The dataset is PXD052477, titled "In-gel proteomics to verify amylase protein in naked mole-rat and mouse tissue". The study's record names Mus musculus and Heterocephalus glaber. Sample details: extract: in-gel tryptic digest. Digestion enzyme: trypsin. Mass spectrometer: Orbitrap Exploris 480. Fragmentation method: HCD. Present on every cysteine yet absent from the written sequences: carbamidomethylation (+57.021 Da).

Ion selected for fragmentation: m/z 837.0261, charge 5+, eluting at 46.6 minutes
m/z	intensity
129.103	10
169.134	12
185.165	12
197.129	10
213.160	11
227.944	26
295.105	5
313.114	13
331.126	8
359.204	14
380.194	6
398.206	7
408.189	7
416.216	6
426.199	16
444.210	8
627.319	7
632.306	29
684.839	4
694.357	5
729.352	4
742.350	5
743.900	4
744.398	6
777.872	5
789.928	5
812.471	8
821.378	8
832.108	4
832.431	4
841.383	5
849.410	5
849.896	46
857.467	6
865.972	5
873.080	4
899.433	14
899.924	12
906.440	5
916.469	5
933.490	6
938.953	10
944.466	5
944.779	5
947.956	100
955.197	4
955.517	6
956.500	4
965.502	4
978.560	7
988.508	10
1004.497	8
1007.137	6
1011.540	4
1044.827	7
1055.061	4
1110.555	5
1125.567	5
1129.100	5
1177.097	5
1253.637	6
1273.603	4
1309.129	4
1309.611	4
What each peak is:
169.134: internal-PV-CO
197.129: internal-PV
313.114: b4-H2O+
331.126: b4+
416.216: a5+
426.199: b5-H2O+
444.210: b5+
627.319: y11++
632.306: y18+++
684.839: y12++
742.350: y13++
777.872: y14++
821.378: y15++
841.383: y16-NH3++
849.896: y16++
899.433: y17++
938.953: y18-H2O++
947.956: y18++
955.517: b10+
956.500: b19-H2O++
965.502: b19++
1004.497: y19++
1125.567: y9+
1253.637: y11+
Peptide: EGGSIPVTLTFQEATGKNVMLLPVGSADDGAHSQNEKLNR - strong
Chemical formula: C178H290N52O62S
Precursor mass error: +2.0 ppm
Matched intensity: 56%
Measured neutral mass: 4180.094 Da
Order taken from the database: E1-S4, P6-T10, F11-V19, M20-L21, G30-A31, H32-R40